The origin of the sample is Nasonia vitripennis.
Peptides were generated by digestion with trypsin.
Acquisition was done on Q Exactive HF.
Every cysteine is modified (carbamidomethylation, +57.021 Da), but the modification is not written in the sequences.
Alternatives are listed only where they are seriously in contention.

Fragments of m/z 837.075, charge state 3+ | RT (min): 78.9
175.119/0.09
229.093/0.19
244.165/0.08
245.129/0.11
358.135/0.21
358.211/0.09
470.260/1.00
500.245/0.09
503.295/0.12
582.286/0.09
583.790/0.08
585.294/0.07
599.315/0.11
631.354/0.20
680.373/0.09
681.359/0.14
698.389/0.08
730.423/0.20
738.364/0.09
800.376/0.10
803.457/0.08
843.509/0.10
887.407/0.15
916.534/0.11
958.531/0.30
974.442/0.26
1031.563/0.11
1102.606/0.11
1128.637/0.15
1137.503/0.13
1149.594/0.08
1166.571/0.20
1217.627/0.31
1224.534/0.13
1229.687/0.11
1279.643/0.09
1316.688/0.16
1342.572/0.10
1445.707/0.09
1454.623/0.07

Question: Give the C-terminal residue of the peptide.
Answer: Residue: lysine (K).

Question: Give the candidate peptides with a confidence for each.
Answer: {"GNTQVVVPFLTESYSSSQDPPEK": 0.99}

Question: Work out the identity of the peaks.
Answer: 470.260 -> y4, 974.442 -> y9, 887.407 -> y8, 681.359 -> b7-NH3, 1137.503 -> y10, 1224.534 -> y11, 599.315 -> b6, 245.129 -> int(PF), 800.376 -> y7, 500.245 -> b5, 680.373 -> b7-H2O, 582.286 -> b6-NH3, 358.211 -> int(PFL), 698.389 -> b7, 585.294 -> y5, 1454.623 -> y13
Likely also present: LQVEHTVTEEITGIDLVQSQIR [z=3] - 175.119 -> y1, 503.295 -> y4, 631.354 -> y5, 730.423 -> y6, 843.509 -> y7, 958.531 -> y8, 1128.637 -> y10, 1166.571 -> b10, 1229.687 -> y11, 1279.643 -> b11